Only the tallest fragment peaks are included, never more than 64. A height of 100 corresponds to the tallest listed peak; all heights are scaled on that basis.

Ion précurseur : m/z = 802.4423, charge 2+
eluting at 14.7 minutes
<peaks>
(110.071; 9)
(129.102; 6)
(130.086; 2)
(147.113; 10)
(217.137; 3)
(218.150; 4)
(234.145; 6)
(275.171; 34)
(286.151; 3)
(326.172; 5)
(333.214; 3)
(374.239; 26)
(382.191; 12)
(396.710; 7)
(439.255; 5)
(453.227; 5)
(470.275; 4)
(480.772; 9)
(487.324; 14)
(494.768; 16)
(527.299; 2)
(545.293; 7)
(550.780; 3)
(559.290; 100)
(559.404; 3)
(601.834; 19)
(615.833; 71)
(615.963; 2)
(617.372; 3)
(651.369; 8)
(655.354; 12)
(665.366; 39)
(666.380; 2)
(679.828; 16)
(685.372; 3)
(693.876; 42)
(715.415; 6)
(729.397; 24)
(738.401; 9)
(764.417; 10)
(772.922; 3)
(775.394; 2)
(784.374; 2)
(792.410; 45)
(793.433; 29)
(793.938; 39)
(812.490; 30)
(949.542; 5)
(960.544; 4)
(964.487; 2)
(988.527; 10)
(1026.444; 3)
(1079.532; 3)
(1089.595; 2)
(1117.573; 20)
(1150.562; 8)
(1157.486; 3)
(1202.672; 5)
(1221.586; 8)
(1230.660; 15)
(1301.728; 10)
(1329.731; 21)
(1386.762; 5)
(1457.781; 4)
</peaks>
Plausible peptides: {"REALGQHPVEIVGAK": 0.90}
Mods: none
Calculated mass: 1602.8842 Da
Cleavages seen: 11 of 14
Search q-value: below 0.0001
Source protein: Ketol-acid reductoisomerase (NADP(+)) (ilvC, B2URB8)
Residues: 304-318
Taxon: Akkermansia muciniphila
Precursor neutral mass: 1602.870 Da
Order not fixed by the main ion series: R1-E2, A3-L4, P8-V9
Ions assigned: y1 at 147.113, y2 at 218.150, y3 at 275.171, y4 at 374.239, y5 at 487.324, y8 at 812.490, y9 at 949.542, b2 at 286.151, b4 at 470.275, b5 at 527.299, b6 at 655.354, b7 at 792.410, b7^2+ at 396.710, b9 at 988.527, b9^2+ at 494.768, b10 at 1117.573, b10^2+ at 559.290, b11 at 1230.660, b11^2+ at 615.833, b12 at 1329.731, b12^2+ at 665.366, b13 at 1386.762, b13^2+ at 693.876, b14 at 1457.781, b14^2+ at 729.397, y1-18 at 129.102, y1-17 at 130.086, y13-17 at 1301.728, y13-17^2+ at 651.369, b10-17^2+ at 550.780, b13-17^2+ at 685.372, a7 at 764.417, precursor-17^2+ at 793.938, internal PVE at 326.172, internal PVEI at 439.255, Imm-H at 110.071
Looks chimeric with: MIHAADDTTSNIVSK (2+), giving y2 at 234.145, y3 at 333.214, b3 at 382.191, b4 at 453.227, y11 at 1150.562, b11 at 1157.486

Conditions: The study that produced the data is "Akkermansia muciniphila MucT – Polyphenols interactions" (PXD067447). Sample species: Akkermansia muciniphila ATCC BAA-835. Protein cleavage by trypsin. Acquisition: HCD on Orbitrap Exploris 480.